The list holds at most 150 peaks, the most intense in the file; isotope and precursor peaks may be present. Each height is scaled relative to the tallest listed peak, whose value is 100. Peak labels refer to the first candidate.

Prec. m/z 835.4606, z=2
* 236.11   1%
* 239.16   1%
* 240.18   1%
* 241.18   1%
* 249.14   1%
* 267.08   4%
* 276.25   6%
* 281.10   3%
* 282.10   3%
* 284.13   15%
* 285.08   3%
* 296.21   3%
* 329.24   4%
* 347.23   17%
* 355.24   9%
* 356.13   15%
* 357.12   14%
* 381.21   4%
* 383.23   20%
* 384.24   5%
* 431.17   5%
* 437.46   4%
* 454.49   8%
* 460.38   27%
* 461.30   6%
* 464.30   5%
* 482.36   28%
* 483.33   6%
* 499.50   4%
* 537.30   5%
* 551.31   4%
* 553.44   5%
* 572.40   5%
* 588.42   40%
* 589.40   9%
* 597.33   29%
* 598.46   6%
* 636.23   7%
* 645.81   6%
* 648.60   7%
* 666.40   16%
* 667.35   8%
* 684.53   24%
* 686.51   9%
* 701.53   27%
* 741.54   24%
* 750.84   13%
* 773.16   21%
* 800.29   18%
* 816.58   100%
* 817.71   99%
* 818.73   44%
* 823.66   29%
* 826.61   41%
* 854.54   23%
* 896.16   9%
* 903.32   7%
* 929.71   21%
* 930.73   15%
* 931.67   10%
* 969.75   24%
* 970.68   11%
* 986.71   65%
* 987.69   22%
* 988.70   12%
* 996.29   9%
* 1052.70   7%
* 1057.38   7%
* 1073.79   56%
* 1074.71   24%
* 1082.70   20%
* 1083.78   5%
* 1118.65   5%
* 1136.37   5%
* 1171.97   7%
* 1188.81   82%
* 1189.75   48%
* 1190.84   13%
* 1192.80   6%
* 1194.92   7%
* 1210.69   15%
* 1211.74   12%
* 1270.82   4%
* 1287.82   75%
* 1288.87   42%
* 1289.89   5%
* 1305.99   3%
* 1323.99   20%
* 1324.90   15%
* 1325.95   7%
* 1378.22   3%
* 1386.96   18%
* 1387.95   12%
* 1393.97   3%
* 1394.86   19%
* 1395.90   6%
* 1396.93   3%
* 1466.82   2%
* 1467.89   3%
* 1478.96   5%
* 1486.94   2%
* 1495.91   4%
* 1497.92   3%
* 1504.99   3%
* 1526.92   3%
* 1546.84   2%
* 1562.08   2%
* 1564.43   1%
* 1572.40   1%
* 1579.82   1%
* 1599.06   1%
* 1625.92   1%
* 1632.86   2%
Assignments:
mz,ion
276.25,y2 +TR
347.23,y3 +A
460.38,y4 +I
588.42,y5 +Q
701.53,y6 +L
816.58,y7 +D
929.71,y8 +I
986.71,y9 +G
1073.79,y10 +S
1188.81,y11 +D
1287.82,y12 +V
1386.96,y13 +V
284.13,b3 +SPV
383.23,b4 +V
482.36,b5 +V
597.33,b6 +D
741.54,b8 +SG
854.54,b9 +I
1082.70,b11 +DL
1210.69,b12 +Q
1394.86,b14 +IA
1495.91,b15 +T
329.24,y3-H2O
1270.82,y12-NH3
666.40,b7-H2O
1192.80,b12-H2O
1478.96,b15-NH3
454.49,a5
684.53,b7 or y6-NH3
969.75,b10 or y9-NH3
826.61,prec-H2O 2+
384.24,b4 13C
461.30,y4 13C
483.33,b5 13C
589.40,y5 13C
598.46,b6 13C
667.35,b7-H2O 13C
930.73,y8 13C
987.69,y9 13C
1074.71,y10 13C
1083.78,b11 13C
1189.75,y11 13C
1211.74,b12 13C
1288.87,y12 13C
1387.95,y13 13C
1395.90,b14 13C
Suggested sequence: SPVVVDSGIDLQIATR, probability 70%; SPVVVDSGIDIQIATR, probability 25%
Measured neutral mass: 1668.907 Da

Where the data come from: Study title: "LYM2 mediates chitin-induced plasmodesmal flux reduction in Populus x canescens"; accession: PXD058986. This sample is of Populus tremula x Populus alba origin. The sample: strain: INRA 717-1B4; material: leaf; extract: chitin bead affinity pull-down, SDS-PAGE gel slice in-gel tryptic digest. Digestion: trypsin. The measurements were made on LTQ Orbitrap Velos. Low-resolution MS/MS; allow 0.5 m/z on fragment masses.